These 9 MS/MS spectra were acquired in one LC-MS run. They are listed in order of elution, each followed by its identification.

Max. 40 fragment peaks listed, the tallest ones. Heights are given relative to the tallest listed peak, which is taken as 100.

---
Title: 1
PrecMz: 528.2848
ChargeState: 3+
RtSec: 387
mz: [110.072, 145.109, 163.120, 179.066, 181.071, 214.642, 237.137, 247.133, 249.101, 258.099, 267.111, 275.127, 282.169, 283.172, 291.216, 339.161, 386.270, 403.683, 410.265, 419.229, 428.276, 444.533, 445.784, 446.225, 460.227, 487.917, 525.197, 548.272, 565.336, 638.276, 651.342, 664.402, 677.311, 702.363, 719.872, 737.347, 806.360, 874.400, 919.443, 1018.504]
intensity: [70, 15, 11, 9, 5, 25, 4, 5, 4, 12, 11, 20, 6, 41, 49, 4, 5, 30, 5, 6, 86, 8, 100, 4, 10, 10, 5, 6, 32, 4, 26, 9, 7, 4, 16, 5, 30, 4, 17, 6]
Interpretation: [iTRAQ4plex]-HHEEEIVHHK[iTRAQ4plex]
Probability correct: 0.99
Protein's organism: Homo sapiens; Precursor neutral mass: 1581.833 Da
Peak annotations: y1 = 291.22, y2 = 428.28, y2++ = 214.64, y3 = 565.34, y3++ = 283.17, y4 = 664.40, y9++ = 651.34, b1 = 282.17, b2 = 419.23, b3 = 548.27, b4 = 677.31, b4++ = 339.16, b5 = 806.36, b5++ = 403.68, b6 = 919.44, b6++ = 460.23, b7 = 1018.50, y2-H2O = 410.27, internal VH = 237.14, internal HH-CO = 247.13, internal HE-H2O = 249.10, internal HE = 267.11, internal HH = 275.13, internal HEEE = 525.20, immonium H = 110.07, tag ion = 145.11

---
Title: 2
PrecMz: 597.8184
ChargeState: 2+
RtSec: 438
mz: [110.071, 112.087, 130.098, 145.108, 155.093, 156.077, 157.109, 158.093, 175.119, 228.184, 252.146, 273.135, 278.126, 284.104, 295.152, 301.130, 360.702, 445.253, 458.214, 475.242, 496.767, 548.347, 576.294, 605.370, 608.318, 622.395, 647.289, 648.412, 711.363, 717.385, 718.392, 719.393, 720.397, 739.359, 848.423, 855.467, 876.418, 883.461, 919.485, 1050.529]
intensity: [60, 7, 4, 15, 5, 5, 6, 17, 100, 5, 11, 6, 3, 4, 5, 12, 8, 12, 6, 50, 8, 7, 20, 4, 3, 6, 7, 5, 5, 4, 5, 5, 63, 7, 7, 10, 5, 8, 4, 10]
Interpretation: [iTRAQ4plex]-MK[iTRAQ4plex]GDYHR
Probability correct: 0.99
Protein's organism: Homo sapiens; Precursor neutral mass: 1193.622 Da
Peak annotations: y1 = 175.12, y3 = 475.24, y5 = 647.29, y6 = 919.49, b2 = 548.35, b3 = 605.37, b4 = 720.40, b4++ = 360.70, b5 = 883.46, y1-H2O = 157.11, y1-NH3 = 158.09, y2-NH3 = 295.15, y3-NH3 = 458.21, a5 = 855.47, internal YH-CO = 273.14, internal YH = 301.13, internal K[iTRAQ4plex]GD = 445.25, internal K[iTRAQ4plex]GDY = 608.32, immonium H = 110.07, immonium R-NH3 = 112.09, tag ion = 145.11

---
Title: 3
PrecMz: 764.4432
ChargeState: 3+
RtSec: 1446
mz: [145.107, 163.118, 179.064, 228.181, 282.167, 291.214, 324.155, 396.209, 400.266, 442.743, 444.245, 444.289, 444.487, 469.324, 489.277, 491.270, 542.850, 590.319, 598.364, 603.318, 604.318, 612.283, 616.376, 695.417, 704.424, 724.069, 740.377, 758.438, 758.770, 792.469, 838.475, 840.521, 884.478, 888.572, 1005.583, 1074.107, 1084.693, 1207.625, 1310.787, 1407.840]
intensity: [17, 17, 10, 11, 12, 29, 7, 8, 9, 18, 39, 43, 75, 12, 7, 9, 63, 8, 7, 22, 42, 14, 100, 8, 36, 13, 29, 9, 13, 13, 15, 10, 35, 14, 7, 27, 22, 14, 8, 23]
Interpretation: [iTRAQ4plex]-HNSEK[iTRAQ4plex]PPEPVK[iTRAQ4plex]PEVK[iTRAQ4plex]
Probability correct: 0.99
Protein's organism: Homo sapiens; Precursor neutral mass: 2290.308 Da
Peak annotations: y1 = 291.21, y4 = 616.38, y5 = 888.57, y7 = 1084.69, y7++ = 542.85, y9 = 1310.79, y10 = 1407.84, y10++ = 704.42, y11++ = 840.52, y14++ = 1005.58, b1 = 282.17, b2 = 396.21, b4 = 612.28, b5 = 884.48, b5++ = 442.74, b6++ = 491.27, b8 = 1207.63, b8++ = 604.32, b11++ = 838.48, y4-H2O = 598.36, y10-H2O++ = 695.42, precursor-H2O+++ = 758.44, precursor-NH3+++ = 758.77, internal PPE = 324.16, internal PVK[iTRAQ4plex] = 469.32, internal SEK[iTRAQ4plex] = 489.28, internal NSEK[iTRAQ4plex] = 603.32, internal PPEPVK[iTRAQ4plex] = 792.47, tag ion = 145.11

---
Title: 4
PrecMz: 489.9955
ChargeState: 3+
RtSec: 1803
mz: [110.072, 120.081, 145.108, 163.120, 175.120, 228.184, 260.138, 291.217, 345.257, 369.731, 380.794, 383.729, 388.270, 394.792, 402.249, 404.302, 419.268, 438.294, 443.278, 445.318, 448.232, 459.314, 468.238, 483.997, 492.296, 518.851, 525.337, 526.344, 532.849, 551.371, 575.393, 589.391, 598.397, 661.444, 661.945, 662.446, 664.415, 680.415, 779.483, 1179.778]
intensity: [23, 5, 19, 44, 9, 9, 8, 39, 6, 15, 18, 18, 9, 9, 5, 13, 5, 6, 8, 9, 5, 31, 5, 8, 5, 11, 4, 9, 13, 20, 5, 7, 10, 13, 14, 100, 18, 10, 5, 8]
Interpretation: [iTRAQ4plex]-K[iTRAQ4plex]K[iTRAQ4plex]VEFLK[iTRAQ4plex]
Probability correct: 0.99
Protein's organism: Homo sapiens; Precursor neutral mass: 1466.965 Da
Peak annotations: y1 = 291.22, y2 = 404.30, y3 = 551.37, y4 = 680.42, y5 = 779.48, y6++ = 526.34, b2++ = 345.26, b3++ = 394.79, b4++ = 459.31, b5++ = 532.85, b6++ = 589.39, precursor-H2O+++ = 484.00, immonium F = 120.08, tag ion = 145.11

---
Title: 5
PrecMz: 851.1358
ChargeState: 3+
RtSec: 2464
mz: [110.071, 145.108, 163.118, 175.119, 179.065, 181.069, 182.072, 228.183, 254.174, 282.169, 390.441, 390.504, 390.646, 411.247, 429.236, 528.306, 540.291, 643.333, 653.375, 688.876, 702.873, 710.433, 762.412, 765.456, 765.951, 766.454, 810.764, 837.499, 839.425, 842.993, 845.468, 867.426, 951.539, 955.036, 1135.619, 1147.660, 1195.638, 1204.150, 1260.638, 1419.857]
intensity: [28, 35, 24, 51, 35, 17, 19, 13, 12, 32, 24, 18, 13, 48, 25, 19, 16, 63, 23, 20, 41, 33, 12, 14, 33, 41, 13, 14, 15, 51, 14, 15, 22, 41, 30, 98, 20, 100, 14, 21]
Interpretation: [iTRAQ4plex]-HFVDSHHQK[iTRAQ4plex]PVNAIIEHVR
Probability correct: 0.99
Protein's organism: Homo sapiens; Precursor neutral mass: 2550.386 Da
Peak annotations: y1 = 175.12, y3 = 411.25, y4 = 540.29, y5 = 653.38, y6 = 766.45, y7 = 837.50, y8 = 951.54, y10 = 1147.66, y11 = 1419.86, y11++ = 710.43, y13++ = 842.99, y15++ = 955.04, y18++ = 1135.62, b1 = 282.17, b2 = 429.24, b3 = 528.31, b4 = 643.33, b6 = 867.43, b9++ = 702.87, y12-H2O++ = 765.46, y12-NH3++ = 765.95, a1 = 254.17, a6 = 839.43, precursor-NH3+++ = 845.47, immonium H = 110.07, tag ion = 145.11

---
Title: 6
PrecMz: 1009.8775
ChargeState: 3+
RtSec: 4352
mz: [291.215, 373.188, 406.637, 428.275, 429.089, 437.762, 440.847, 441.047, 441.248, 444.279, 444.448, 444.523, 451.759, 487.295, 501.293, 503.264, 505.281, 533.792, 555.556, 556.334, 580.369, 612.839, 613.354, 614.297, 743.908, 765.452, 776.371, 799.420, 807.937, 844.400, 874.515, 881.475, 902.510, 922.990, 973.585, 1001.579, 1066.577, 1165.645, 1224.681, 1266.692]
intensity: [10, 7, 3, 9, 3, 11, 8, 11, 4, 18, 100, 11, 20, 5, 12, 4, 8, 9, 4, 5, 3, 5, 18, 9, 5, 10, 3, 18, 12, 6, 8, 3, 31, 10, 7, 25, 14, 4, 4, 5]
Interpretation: [iTRAQ4plex]-YK[iTRAQ4plex]GQHVPGSPFQFTVGPLGEGGAHK[iTRAQ4plex]
Probability correct: 0.99
Protein's organism: Homo sapiens; Precursor neutral mass: 3026.611 Da
Peak annotations: y1 = 291.22, y2 = 428.28, y4 = 556.33, y5 = 613.35, y7 = 799.42, y9++ = 505.28, y10 = 1066.58, y10++ = 533.79, y11 = 1165.65, y12 = 1266.69, b2 = 580.37, b4 = 765.45, b5 = 902.51, b5++ = 451.76, b6 = 1001.58, b6++ = 501.29, b11++ = 743.91, b12++ = 807.94, b13++ = 881.48, b9-H2O = 1224.68, b9-H2O++ = 612.84, b14-H2O++ = 922.99, a5 = 874.52, a6 = 973.59, internal PFQ = 373.19, internal PGSPFQ = 614.30

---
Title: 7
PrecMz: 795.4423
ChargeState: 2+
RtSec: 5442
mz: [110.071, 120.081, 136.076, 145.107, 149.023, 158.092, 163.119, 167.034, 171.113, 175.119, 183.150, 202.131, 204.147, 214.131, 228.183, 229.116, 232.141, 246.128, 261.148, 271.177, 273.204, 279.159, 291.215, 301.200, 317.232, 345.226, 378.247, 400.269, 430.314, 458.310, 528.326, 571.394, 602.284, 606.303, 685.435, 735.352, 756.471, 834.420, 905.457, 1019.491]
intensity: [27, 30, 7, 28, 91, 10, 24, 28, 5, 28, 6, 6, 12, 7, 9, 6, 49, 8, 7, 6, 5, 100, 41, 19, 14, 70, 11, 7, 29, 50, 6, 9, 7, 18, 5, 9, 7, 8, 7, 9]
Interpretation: [iTRAQ4plex]-SLLINAVEASC[Carbamidomethyl]IR
Probability correct: 0.99
Precursor neutral mass: 1588.870 Da
Peak annotations: y1 = 175.12, y5 = 606.30, y6 = 735.35, y7 = 834.42, y8 = 905.46, y9 = 1019.49, b1 = 232.14, b2 = 345.23, b3 = 458.31, b4 = 571.39, b5 = 685.44, b6 = 756.47, y1-NH3 = 158.09, y2-NH3 = 271.18, a1 = 204.15, a2 = 317.23, a3 = 430.31, internal AV = 171.11, internal VE = 229.12, tag ion = 145.11

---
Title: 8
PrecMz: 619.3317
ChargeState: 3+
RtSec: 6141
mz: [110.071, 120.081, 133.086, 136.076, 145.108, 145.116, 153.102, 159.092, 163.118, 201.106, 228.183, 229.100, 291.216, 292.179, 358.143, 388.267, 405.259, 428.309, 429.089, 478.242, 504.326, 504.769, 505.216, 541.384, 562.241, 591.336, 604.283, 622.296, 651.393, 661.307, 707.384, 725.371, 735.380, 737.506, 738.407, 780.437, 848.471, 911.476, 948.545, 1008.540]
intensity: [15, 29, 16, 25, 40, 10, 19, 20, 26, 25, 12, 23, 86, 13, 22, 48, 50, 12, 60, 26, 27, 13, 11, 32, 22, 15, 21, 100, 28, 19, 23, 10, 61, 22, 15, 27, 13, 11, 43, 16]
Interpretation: [iTRAQ4plex]-AFDSGIIPMEFVNK[iTRAQ4plex]
Probability correct: 0.99
Protein's organism: Homo sapiens; Precursor neutral mass: 1854.973 Da
Peak annotations: y1 = 291.22, y2 = 405.26, y3 = 504.33, y4 = 651.39, y5 = 780.44, y6 = 911.48, y7 = 1008.54, y7++ = 504.77, b3 = 478.24, b5 = 622.30, b6 = 735.38, b7 = 848.47, b5-H2O = 604.28, a6 = 707.38, internal PM-CO = 201.11, internal PM = 229.10, internal PME = 358.14, internal PMEF = 505.22, immonium F = 120.08, tag ion = 145.11

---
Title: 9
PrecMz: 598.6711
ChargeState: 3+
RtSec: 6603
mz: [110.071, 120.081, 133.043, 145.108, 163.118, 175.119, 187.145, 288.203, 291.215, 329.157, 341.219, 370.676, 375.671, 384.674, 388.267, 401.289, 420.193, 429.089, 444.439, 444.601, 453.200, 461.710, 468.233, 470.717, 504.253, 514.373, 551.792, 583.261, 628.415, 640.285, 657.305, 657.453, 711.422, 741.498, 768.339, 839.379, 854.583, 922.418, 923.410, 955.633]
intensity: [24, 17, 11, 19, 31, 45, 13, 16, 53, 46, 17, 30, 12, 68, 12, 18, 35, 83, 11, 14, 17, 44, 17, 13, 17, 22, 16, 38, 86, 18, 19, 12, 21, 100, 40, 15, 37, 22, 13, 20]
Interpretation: [iTRAQ4plex]-HDADGQATLLNLLLR
Probability correct: 0.99
Protein's organism: Homo sapiens; Precursor neutral mass: 1792.991 Da
Peak annotations: y1 = 175.12, y2 = 288.20, y3 = 401.29, y4 = 514.37, y5 = 628.42, y6 = 741.50, y7 = 854.58, y8 = 955.63, b3 = 468.23, b4 = 583.26, b5 = 640.29, b6 = 768.34, b6++ = 384.67, b7 = 839.38, b7++ = 420.19, b8++ = 470.72, b6-H2O++ = 375.67, b8-H2O = 922.42, b8-H2O++ = 461.71, internal LLN = 341.22, immonium H = 110.07, tag ion = 145.11, b8-H2O iso1 = 923.41

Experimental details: Source species: Homo sapiens. Digestion protease: trypsin. Tandem mass spectra were obtained on LTQ Orbitrap Velos.